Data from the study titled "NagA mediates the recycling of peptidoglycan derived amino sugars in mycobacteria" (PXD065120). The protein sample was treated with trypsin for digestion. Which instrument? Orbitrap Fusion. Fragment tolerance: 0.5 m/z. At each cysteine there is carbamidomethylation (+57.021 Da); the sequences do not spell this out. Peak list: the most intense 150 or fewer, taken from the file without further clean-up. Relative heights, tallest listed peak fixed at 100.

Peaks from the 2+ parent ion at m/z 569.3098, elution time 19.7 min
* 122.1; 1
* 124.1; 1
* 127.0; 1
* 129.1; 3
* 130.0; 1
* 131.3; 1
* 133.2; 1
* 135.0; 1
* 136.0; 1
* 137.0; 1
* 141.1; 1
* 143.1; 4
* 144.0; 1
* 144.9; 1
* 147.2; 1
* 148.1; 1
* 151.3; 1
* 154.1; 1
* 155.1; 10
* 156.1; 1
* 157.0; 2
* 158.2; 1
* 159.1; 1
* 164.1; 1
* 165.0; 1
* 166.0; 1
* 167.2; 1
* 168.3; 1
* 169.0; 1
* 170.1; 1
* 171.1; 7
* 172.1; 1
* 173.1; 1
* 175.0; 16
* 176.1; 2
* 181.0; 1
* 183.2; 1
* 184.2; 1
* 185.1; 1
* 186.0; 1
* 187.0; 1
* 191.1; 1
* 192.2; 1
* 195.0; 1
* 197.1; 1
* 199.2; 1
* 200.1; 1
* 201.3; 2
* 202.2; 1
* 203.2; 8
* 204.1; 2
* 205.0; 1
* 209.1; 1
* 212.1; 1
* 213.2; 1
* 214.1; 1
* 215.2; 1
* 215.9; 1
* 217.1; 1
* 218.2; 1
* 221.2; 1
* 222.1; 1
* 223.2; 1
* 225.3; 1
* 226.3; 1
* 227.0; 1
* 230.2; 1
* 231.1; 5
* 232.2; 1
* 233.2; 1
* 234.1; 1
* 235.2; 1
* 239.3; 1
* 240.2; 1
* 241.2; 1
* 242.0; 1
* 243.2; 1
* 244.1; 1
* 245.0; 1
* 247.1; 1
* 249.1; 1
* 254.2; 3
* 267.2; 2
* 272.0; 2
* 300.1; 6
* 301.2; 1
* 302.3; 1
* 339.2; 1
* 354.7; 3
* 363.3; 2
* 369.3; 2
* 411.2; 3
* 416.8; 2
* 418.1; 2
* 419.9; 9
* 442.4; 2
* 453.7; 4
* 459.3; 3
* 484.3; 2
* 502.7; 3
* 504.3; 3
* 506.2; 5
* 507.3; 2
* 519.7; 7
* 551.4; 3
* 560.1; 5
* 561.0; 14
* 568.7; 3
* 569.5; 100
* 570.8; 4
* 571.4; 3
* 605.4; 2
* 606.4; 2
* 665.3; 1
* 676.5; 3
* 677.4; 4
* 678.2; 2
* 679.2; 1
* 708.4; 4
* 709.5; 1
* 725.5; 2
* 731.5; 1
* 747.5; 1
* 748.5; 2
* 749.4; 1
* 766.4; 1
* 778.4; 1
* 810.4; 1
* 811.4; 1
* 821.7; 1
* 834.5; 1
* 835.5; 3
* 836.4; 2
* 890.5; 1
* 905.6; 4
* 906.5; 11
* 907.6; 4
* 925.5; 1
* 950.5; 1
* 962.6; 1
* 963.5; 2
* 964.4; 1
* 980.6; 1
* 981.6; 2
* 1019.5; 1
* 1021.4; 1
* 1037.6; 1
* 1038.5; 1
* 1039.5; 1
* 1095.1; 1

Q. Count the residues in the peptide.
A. 9 residues in total.

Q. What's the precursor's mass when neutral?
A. The value is 1136.605 Da, the product of (m/z − 1.00728) and 2.

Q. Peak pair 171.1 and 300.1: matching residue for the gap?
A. Gap: 129.0 | Match: glutamate (E) | Residue mass: 129.0

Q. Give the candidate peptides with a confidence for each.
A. VAELHEQRR
Probability: 99%

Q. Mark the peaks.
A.
m/z 143.1: a2
m/z 157.0: y1-H2O
m/z 171.1: b2
m/z 175.0: y1
m/z 272.0: a3
m/z 300.1: b3
m/z 363.3: y5²⁺
m/z 419.9: y6²⁺
m/z 459.3: y3
m/z 484.3: y7²⁺
m/z 519.7: y8²⁺
m/z 560.1: prec-H2O²⁺
m/z 725.5: y5
m/z 950.5: y7-NH3
m/z 963.5: b8
m/z 964.4: b8 M+1
m/z 1038.5: y8
m/z 1039.5: y8 M+1

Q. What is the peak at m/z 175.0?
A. m/z 175.0 is y1: the last residue (R), charge 1+.